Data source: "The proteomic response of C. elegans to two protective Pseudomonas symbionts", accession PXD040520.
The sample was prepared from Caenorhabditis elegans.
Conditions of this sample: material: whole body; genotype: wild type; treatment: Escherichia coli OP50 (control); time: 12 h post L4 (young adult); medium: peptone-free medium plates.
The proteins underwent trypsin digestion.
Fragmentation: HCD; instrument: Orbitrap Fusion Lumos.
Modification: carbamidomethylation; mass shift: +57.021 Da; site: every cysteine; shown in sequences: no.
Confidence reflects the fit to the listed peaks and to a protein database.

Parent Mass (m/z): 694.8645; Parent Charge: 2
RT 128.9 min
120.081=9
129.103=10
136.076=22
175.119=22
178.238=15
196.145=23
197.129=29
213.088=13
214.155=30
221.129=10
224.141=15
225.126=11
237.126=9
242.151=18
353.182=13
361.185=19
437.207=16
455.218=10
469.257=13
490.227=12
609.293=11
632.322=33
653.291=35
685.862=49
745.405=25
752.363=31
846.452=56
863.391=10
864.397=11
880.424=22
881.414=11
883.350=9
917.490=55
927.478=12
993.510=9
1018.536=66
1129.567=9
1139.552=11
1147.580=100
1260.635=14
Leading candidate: QLETATLYFFR [very high, 99%]
Mods: none
Chemical formula: C66H97N15O18
Error: +0.6 ppm
Intensity explained: 62%
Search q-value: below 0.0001
Neutral mass: 1387.714 Da
Stretches of unproven order: Q1-L2
Annotated peaks:
m/z 120.081: imm F
m/z 136.076: imm Y
m/z 175.119: y1
m/z 214.155: a2
m/z 224.141: b2-18
m/z 225.126: b2-17
m/z 242.151: b2
m/z 353.182: b3-18
m/z 455.218: b4-17
m/z 469.257: y3
m/z 632.322: y4
m/z 685.862: precursor-18^2
m/z 745.405: y5
m/z 846.452: y6
m/z 917.490: y7
m/z 1018.536: y8
m/z 1129.567: y9-18
m/z 1147.580: y9